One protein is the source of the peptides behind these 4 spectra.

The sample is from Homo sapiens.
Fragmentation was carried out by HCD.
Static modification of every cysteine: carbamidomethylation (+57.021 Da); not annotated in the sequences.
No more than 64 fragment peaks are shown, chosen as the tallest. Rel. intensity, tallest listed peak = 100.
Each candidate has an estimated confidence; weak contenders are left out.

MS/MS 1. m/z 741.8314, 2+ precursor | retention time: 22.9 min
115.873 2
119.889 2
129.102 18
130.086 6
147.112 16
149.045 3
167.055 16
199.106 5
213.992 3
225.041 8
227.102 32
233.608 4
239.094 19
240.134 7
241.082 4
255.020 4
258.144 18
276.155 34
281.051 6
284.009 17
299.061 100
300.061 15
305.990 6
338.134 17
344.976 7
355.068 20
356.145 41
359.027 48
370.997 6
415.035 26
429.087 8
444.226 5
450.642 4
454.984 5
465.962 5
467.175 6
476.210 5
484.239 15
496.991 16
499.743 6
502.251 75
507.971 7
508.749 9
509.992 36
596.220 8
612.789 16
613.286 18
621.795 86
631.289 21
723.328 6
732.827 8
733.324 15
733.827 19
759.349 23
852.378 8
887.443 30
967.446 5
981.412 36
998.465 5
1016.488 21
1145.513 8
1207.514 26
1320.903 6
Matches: {"[-17.0265]-QEPEEKQEPEEK": "firm"}
Ions assigned: y1-H2O 129.102; y1-NH3 130.086; y1 147.112; internal EP-CO 199.106; internal EP 227.102; b2 241.082; y2-H2O 258.144; y2 276.155; b3 338.134; internal EPE 356.145; y7^2 444.226; b4 467.175; y4-H2O 484.239; y8-H2O^2 499.743; y4 502.251; y8^2 508.749; b5 596.220; y10-H2O^2 612.789; y5-H2O 613.286; y10^2 621.795; y5 631.289; p-H2O^2 732.827; p-NH3^2 733.324; p-NH3^2 M+1 733.827; y6 759.349; b7 852.378; y7 887.443; b8 981.412; y8-H2O 998.465; y8 1016.488; y9 1145.513; b10 1207.514

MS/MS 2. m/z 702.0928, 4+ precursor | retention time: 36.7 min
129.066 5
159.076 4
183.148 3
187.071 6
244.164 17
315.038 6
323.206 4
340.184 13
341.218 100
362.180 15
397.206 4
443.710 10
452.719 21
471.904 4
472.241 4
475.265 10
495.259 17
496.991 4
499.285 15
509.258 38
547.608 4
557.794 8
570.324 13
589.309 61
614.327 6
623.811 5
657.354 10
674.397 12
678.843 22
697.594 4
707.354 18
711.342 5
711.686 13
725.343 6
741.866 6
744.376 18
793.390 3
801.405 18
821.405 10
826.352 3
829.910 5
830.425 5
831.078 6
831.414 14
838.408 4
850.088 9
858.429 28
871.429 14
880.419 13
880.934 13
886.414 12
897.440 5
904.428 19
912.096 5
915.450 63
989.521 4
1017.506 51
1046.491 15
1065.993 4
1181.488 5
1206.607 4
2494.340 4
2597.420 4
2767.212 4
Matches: {"SLHDHLSNLPLEGSTGTMGGGSSAGTPPK": "firm"}
Ions assigned: internal AG 129.066; internal TG 159.076; internal EG 187.071; y2 244.164; y3-H2O 323.206; internal PLE 340.184; y3 341.218; internal PLEG 397.206; b8-H2O^2 443.710; b8^2 452.719; b13^3 471.904; b13^3 M+1 472.241; y5 499.285; b9^2 509.258; b10^2 557.794; y6 570.324; b11^2 614.327; y7 657.354; b12^2 678.843; p-H2O^4 697.594; b13^2 707.354; y17^2 725.343; b14-H2O^2 741.866; y8 744.376; y9 801.405; b16-NH3^2 821.405; b16^2 829.910; y10 858.429; b17-H2O^2 871.429; b17^2 880.419; b8-H2O 886.414; y11-H2O 897.440; b8 904.428; y11 915.450; b9 1017.506; y12 1046.491; b22-H2O^2 1065.993

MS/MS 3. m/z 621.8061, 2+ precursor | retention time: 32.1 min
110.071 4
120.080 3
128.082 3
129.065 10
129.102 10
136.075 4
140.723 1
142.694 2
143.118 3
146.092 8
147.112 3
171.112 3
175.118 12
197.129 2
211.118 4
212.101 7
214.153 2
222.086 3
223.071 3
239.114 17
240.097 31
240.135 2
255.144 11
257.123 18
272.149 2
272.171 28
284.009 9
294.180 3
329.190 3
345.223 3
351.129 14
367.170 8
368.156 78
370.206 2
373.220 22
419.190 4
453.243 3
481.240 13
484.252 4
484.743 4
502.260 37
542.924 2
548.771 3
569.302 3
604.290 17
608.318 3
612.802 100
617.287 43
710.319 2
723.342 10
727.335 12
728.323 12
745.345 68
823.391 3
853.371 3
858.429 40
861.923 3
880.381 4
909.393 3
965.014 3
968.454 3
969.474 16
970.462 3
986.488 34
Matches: {"QQQLQDETPR": "firm"}
Ions assigned: y1 175.118; b2-H2O 239.114; b2-NH3 240.097; y2-NH3 255.144; b2 257.123; y2 272.171; b3-H2O 367.170; b3-NH3 368.156; internal QQL 370.206; y3 373.220; b4-NH3 481.240; y4-H2O 484.252; y8-H2O^2 484.743; y4 502.260; y9-H2O^2 548.771; b5-H2O 608.318; p-H2O^2 612.802; y5 617.287; b6-H2O 723.342; y6-H2O 727.335; y6-NH3 728.323; y6 745.345; b7-NH3 853.371; y7 858.429; y8 986.488

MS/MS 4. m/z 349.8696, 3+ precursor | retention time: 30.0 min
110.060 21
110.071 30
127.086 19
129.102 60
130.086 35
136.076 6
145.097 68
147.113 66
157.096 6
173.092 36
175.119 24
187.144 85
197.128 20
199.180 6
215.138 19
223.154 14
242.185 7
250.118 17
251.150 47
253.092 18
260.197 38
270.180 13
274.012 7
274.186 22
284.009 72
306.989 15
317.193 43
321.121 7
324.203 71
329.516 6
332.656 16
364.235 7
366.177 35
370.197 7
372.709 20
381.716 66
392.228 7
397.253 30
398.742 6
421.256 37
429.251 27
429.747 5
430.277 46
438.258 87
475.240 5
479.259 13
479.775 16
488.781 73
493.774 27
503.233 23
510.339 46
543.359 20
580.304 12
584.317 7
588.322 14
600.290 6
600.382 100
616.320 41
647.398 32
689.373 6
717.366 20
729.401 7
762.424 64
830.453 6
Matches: {"ATLDHLHLK": "firm"}
Ions assigned: imm. H 110.071; y1-H2O 129.102; y1-NH3 130.086; a2 145.097; y1 147.113; b2 173.092; internal TL-CO 187.144; internal TL-H2O 197.128; internal TL 215.138; internal HL-CO 223.154; y2-H2O 242.185; internal HL 251.150; internal DH 253.092; y2 260.197; y5^2 324.203; internal LHL 364.235; internal LDH 366.177; y6-H2O^2 372.709; y6^2 381.716; y3 397.253; y7-H2O^2 429.251; y7-NH3^2 429.747; y7^2 438.258; internal LDHL 479.259; y8-H2O^2 479.775; y8^2 488.781; internal DHLH 503.233; y4 510.339; y5 647.398; y6 762.424

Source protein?
Testis-specific serine kinase substrate (TSKS, Q9UJT2).

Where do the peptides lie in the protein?
QQQLQDETPR (228-237), QEPEEKQEPEEK (244-255), ATLDHLHLK (545-553), SLHDHLSNLPLEGSTGTMGGGSSAGTPPK (556-584).

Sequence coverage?
60 of the 592 residues, or 10%.